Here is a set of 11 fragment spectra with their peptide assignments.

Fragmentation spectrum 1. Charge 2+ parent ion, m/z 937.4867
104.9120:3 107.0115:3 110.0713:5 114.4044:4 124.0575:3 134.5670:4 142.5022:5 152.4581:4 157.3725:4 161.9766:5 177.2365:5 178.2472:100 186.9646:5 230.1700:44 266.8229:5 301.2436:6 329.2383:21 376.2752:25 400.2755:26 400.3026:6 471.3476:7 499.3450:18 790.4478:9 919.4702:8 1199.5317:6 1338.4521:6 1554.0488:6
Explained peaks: 376.28 y1 +K(tmt); 790.45 y5; 329.24 b1 +(tmt)-V; 400.28 b2 +A; 499.35 b3 +V; 301.24 a1; 471.35 a3; 110.07 imm(H); 230.17 tag ion
Top hit: (tmt)-VAVAGC(cam)C(cam)HGELDK(tmt)
How sure: 0.90
Chemical formula: C73[13C]8H134N20[15N]2O24S2
Error: -0.2 ppm
Protein's organism: Homo sapiens
Measured neutral mass: 1872.959 Da

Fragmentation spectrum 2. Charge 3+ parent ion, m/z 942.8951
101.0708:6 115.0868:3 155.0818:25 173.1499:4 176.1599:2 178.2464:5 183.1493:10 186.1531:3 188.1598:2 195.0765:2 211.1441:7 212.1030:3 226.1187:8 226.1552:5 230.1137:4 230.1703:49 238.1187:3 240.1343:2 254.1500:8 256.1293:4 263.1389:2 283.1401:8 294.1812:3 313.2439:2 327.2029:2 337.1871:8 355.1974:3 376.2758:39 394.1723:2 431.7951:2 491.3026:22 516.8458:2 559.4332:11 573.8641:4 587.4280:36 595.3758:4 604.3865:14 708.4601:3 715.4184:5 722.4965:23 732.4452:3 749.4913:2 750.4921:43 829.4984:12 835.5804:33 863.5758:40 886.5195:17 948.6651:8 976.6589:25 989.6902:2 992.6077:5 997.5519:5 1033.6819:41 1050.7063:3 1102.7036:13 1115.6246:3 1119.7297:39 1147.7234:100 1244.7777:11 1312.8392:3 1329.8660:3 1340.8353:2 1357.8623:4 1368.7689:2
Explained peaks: 376.28 y1 +K(tmt); 491.30 y2 +D; 604.39 y3 +I; 732.45 y4 +Q; 829.50 y5 +P; 886.52 y6 +G; 1115.62 y8 +TQ; 1368.77 y11 +PGV; 587.43 b1 +(tmt)-K(tmt); 750.49 b2 +Y; 863.58 b3 +I; 976.66 b4 +L; 1033.68 b5 +G; 1147.72 b6 +N; 1244.78 b7 +P; 1357.86 b8 +L; 294.18 y3-NH3(2+); 715.42 y4-NH3; 997.55 y7-NH3; 1340.84 b8-NH3; 559.43 a1; 722.50 a2; 835.58 a3; 948.67 a4; 1119.73 a6; 1329.87 a8; 155.08 internal-PG; 183.15 internal-PL-CO; 211.14 internal-PL; 212.10 internal-NP; 226.12 internal-PQ; 230.11 internal-TQ; 238.12 internal-TPG-H2O; 254.15 internal-PGV; 256.13 internal-TPG; 283.14 internal-QGP; 355.20 internal-TPGV; 101.07 imm(Q); 230.17 tag ion
Top hit: (tmt)-K(tmt)YILGNPLTPGVTQGPQIDK(tmt)
How sure: 0.99
Chemical formula: C121[13C]12H219N28[15N]3O35
Error: +0.4 ppm
Protein's organism: Homo sapiens
Measured neutral mass: 2825.663 Da

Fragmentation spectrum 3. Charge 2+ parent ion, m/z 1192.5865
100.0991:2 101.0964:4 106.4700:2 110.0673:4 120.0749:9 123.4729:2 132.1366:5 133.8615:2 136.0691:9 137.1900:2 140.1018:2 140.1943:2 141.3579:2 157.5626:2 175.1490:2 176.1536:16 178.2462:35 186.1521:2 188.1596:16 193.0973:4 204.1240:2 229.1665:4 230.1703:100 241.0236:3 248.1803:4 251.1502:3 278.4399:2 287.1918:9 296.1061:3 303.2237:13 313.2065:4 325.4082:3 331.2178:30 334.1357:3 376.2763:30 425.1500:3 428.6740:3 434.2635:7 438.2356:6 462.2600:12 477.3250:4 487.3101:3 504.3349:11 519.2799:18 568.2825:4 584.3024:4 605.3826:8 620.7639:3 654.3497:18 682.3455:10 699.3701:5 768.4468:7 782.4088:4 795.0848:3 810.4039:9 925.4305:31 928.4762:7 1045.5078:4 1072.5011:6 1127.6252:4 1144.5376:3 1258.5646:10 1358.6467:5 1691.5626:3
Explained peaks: 376.28 y1 +K(tmt); 504.33 y2 +Q; 605.38 y3 +T; 768.45 y4 +Y; 928.48 y5 +C(cam); 331.22 b1 +(tmt)-T; 462.26 b2 +M; 519.28 b3 +G; 682.35 b4 +Y; 810.40 b5 +Q; 925.43 b6 +D; 1072.50 b7 +F; 1258.56 b9 +AD; 487.31 y2-NH3; 303.22 a1; 434.26 a2; 654.35 a4; 782.41 a5; 425.15 internal-C(cam)YT; 230.17 tag ion
Top hit: (tmt)-TMGYQDFADVVC(cam)YTQK(tmt)
How sure: 0.99
Chemical formula: C100[13C]8H164N22[15N]2O32S2
Error: -0.4 ppm
Protein's organism: Homo sapiens
Measured neutral mass: 2383.158 Da

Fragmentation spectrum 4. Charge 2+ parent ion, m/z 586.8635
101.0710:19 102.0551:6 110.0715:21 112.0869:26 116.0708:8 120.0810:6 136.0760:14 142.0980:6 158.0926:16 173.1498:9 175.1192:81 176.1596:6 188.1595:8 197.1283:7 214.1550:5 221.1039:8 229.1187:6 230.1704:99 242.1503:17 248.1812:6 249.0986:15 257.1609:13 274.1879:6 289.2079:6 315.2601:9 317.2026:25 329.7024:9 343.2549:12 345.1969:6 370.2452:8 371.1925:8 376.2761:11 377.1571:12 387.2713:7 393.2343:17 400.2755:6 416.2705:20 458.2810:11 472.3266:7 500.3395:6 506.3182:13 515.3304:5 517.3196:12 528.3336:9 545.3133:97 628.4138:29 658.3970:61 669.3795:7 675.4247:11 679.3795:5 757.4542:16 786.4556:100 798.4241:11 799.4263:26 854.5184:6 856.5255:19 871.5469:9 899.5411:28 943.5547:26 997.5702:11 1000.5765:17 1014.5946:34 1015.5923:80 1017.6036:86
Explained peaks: 175.12 y1 +R; 274.19 y2 +V; 387.27 y3 +L; 515.33 y4 +Q; 628.41 y5 +L; 757.45 y6 +E; 856.53 y7 +V; 317.20 b1 +(tmt)-S; 416.27 b2 +V; 545.31 b3 +E; 658.40 b4 +L; 786.46 b5 +Q; 899.54 b6 +L; 158.09 y1-NH3; 257.16 y2-NH3; 370.25 y3-NH3; 289.21 a1; 517.32 a3; 871.55 a6; 214.16 internal-LQ-CO; 229.12 internal-VE; 242.15 internal-LQ; 371.19 internal-ELQ; 101.07 imm(Q); 102.06 imm(E); 112.09 imm(R-NH3); 230.17 tag ion
Top hit: (tmt)-SVELQLVR
How sure: 0.99
Chemical formula: C49[13C]4H94N13[15N]O15
Error: -0.3 ppm
Protein's organism: Homo sapiens
Measured neutral mass: 1171.712 Da

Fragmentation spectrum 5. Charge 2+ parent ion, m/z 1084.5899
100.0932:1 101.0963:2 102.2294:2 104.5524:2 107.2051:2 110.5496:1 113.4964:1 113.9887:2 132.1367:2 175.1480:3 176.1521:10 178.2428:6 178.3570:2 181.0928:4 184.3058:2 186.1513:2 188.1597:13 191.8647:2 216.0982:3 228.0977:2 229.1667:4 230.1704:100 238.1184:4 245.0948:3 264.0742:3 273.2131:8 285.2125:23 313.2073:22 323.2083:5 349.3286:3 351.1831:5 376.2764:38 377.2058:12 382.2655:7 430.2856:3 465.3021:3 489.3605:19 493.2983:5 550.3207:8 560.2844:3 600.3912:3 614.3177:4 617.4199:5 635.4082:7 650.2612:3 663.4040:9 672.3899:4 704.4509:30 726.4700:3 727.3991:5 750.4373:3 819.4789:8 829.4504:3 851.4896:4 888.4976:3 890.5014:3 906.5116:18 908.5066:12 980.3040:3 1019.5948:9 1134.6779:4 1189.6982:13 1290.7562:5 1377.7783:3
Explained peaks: 376.28 y1 +K(tmt); 489.36 y2 +I; 617.42 y3 +Q; 704.45 y4 +S; 819.48 y5 +D; 906.51 y6 +S; 1019.59 y7 +I; 1189.70 y9 +GI; 1290.76 y10 +T; 1377.78 y11 +S; 377.21 b1 +(tmt)-M(ox); 600.39 y3-NH3; 888.50 y6-H2O; 614.32 b4-CH4SO; 727.40 b5-CH4SO; 230.17 tag ion
Top hit: (tmt)-M(ox)PM(ox)GLSTGIISDSQIK(tmt)
How sure: 0.99
Chemical formula: C87[13C]8H164N20[15N]2O30S2
Error: +0.8 ppm
Protein's organism: Homo sapiens
Measured neutral mass: 2167.165 Da

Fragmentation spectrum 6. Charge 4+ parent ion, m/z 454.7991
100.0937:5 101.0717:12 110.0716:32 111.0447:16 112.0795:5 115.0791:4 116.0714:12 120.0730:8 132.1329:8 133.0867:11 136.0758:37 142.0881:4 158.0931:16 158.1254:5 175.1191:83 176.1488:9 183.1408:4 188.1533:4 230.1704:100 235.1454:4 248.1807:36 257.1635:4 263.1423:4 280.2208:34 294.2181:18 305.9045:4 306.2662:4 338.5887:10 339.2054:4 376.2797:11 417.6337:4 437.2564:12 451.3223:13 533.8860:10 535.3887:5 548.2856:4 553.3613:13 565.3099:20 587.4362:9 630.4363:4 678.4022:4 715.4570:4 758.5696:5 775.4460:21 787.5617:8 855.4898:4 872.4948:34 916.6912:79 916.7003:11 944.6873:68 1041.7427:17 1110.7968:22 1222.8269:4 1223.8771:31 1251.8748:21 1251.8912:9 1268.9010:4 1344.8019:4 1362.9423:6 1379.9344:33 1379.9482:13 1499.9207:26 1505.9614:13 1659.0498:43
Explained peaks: 175.12 y1 +R; 437.26 y3 +YV; 565.31 y4 +Q; 678.40 y5 +I; 775.45 y6 +P; 872.49 y7 +P; 294.22 b1(2+) +(tmt)-K(tmt); 944.69 b2 +K(tmt); 1041.74 b3 +P; 1251.87 b5 +PI; 1379.93 b6 +Q; 158.09 y1-NH3; 257.16 y2-NH3; 548.29 y4-NH3; 916.69 a2; 1223.88 a5; 339.21 internal-PIQ; 101.07 imm(Q); 136.08 imm(Y); 230.17 tag ion
Top hit: (tmt)-K(tmt)K(tmt)PPIQYVR
How sure: 0.99
Chemical formula: C77[13C]12H149N18[15N]3O18
Error: -1.7 ppm
Protein's organism: Homo sapiens
Measured neutral mass: 1815.167 Da

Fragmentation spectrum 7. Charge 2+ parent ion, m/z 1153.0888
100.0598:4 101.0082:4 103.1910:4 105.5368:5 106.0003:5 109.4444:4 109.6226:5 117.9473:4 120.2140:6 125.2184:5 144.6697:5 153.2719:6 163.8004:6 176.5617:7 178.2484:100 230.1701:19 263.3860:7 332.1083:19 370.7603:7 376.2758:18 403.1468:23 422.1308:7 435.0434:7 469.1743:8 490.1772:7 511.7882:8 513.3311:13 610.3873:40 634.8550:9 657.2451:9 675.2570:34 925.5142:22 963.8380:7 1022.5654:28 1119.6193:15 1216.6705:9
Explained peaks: 376.28 y1 +K(tmt); 513.33 y2 +H; 610.39 y3 +P; 925.51 y6 +PSM; 1022.57 y7 +P; 1119.62 y8 +P; 1216.67 y9 +P; 332.11 b3 +(ac)-SSD; 403.15 b4 +A; 490.18 b5 +S; 675.26 b7 +QG; 657.25 b7-H2O; 230.17 tag ion
Top hit: (ac)-SSDASQGVITTPPPPSMPHK(tmt)
How sure: 0.99
Chemical formula: C97[13C]4H162N25[15N]O33S
Error: +0.3 ppm
Protein's organism: Homo sapiens
Measured neutral mass: 2304.163 Da

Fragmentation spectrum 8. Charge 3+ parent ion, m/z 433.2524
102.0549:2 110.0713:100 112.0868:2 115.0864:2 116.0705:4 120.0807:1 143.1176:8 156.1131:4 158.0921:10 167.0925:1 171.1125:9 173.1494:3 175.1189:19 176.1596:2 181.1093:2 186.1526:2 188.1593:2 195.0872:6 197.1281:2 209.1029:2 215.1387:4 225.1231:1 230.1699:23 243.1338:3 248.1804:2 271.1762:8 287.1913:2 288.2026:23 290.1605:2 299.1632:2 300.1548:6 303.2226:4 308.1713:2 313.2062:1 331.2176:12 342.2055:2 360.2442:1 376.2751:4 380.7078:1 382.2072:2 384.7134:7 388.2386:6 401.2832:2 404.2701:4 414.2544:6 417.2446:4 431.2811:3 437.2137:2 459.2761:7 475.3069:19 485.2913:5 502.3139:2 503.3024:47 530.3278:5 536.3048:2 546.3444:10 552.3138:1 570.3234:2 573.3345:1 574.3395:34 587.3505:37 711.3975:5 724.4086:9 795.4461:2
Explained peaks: 175.12 y1 +R; 288.20 y2 +L; 417.24 y3 +E; 530.33 y4 +L; 587.35 y5 +G; 724.41 y6 +H; 795.45 y7 +A; 331.22 b1 +(tmt)-T; 503.30 b3 +TA; 574.34 b4 +A; 711.40 b5 +H; 384.71 b6(2+) +G; 158.09 y1-NH3; 271.18 y2-NH3; 570.32 y5-NH3; 414.25 b2-H2O; 485.29 b3-H2O; 303.22 a1; 404.27 a2; 475.31 a3; 546.34 a4; 143.12 internal-GL-CO; 167.09 internal-HG-CO; 171.11 internal-GL; 181.11 internal-AH-CO; 195.09 internal-HG; 209.10 internal-AH; 215.14 internal-LE-CO; 225.12 internal-LE-H2O; 243.13 internal-LE; 300.15 internal-GLE; 308.17 internal-HGL; 437.21 internal-HGLE; 102.05 imm(E); 110.07 imm(H); 112.09 imm(R-NH3); 230.17 tag ion
Top hit: (tmt)-TTAAHGLELR
How sure: 0.99
Chemical formula: C53[13C]4H97N16[15N]O17
Error: +0.1 ppm
Protein's organism: Homo sapiens
Measured neutral mass: 1296.735 Da

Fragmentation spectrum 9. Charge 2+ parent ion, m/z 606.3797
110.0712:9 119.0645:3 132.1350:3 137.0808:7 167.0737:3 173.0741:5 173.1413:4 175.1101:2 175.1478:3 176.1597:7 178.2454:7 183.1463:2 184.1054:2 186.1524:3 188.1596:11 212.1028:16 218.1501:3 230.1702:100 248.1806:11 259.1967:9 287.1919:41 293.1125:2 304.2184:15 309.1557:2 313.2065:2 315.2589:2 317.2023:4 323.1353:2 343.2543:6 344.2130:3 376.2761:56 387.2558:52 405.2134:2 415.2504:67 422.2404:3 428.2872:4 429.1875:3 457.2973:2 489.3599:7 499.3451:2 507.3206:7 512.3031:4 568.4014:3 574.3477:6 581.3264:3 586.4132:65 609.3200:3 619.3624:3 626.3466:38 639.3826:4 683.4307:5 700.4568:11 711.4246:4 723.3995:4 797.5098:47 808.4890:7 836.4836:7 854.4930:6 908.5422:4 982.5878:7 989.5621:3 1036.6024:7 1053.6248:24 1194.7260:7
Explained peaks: 376.28 y1 +K(tmt); 489.36 y2 +L; 586.41 y3 +P; 700.46 y4 +N; 797.51 y5 +P; 287.19 b1 +(tmt)-G; 415.25 b2 +Q; 512.30 b3 +P; 626.35 b4 +N; 723.40 b5 +P; 836.48 b6 +L; 568.40 y3-H2O; 683.43 y4-NH3; 908.54 y6-NH3; 609.32 b4-NH3; 259.20 a1; 387.26 a2; 808.49 a6; 212.10 internal-PN; 309.16 internal-PNP; 422.24 internal-PNPL; 230.17 tag ion
Top hit: (tmt)-GQPNPLK(tmt)
How sure: 0.99
Chemical formula: C49[13C]8H96N12[15N]2O14
Error: +0.7 ppm
Protein's organism: Homo sapiens
Measured neutral mass: 1210.745 Da

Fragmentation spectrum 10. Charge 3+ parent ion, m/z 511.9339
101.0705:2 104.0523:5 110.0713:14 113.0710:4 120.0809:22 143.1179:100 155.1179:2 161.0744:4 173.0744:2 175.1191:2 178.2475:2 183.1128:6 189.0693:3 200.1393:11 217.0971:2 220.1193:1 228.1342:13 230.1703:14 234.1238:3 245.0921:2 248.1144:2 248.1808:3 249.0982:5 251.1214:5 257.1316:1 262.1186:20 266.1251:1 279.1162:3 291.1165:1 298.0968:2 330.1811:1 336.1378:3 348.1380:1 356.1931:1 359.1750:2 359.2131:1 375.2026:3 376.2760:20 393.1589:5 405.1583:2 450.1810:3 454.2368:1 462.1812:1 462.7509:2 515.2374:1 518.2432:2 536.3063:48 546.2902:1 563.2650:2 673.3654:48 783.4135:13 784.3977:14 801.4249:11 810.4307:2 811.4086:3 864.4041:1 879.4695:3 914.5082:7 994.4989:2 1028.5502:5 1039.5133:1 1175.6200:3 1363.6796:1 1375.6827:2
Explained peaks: 175.12 y1 +R; 673.37 y6; 801.42 y7 +Q; 1028.55 y9 +VQ; 359.21 b1 +(tmt)-E; 783.41 y7-H2O; 784.40 y7-NH3; 356.19 internal-VQQ; 101.07 imm(Q); 104.05 imm(M); 230.17 tag ion
Top hit: (tmt)-EM(ox)VQQAELGQR
How sure: 0.90
Chemical formula: C60[13C]4H109N18[15N]O22S
Error: -1.4 ppm
Protein's organism: Homo sapiens
Measured neutral mass: 1532.780 Da

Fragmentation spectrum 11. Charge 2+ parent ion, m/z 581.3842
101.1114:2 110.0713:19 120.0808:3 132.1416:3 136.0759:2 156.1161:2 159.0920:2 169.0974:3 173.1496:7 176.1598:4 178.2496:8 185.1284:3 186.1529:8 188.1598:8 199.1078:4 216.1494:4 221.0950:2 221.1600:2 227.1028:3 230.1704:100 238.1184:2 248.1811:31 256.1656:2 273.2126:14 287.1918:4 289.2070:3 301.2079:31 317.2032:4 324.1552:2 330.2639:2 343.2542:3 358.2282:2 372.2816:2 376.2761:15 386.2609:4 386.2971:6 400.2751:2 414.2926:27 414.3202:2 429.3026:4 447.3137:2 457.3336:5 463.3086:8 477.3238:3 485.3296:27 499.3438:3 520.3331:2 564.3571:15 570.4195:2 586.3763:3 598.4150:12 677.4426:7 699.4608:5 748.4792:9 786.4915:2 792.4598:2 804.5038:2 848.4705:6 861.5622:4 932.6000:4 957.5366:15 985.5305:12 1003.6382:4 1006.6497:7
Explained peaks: 376.28 y1 +K(tmt); 463.31 y2 +S; 564.36 y3 +T; 677.44 y4 +I; 748.48 y5 +A; 861.56 y6 +L; 301.21 b1 +(tmt)-A; 414.29 b2 +L; 485.33 b3 +A; 598.42 b4 +I; 699.46 b5 +T; 786.49 b6 +S; 273.21 a1; 386.30 a2; 457.33 a3; 570.42 a4; 230.17 tag ion
Top hit: (tmt)-ALAITSK(tmt)
How sure: 0.99
Chemical formula: C47[13C]8H98N10[15N]2O14
Error: +0.3 ppm
Protein's organism: Homo sapiens
Measured neutral mass: 1160.754 Da

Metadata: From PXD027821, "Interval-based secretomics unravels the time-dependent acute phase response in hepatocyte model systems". The sample comes from Homo sapiens. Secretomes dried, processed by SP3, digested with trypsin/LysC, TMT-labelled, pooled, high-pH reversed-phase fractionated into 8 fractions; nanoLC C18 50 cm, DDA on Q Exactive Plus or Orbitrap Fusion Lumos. Peptides were generated by digestion with trypsin.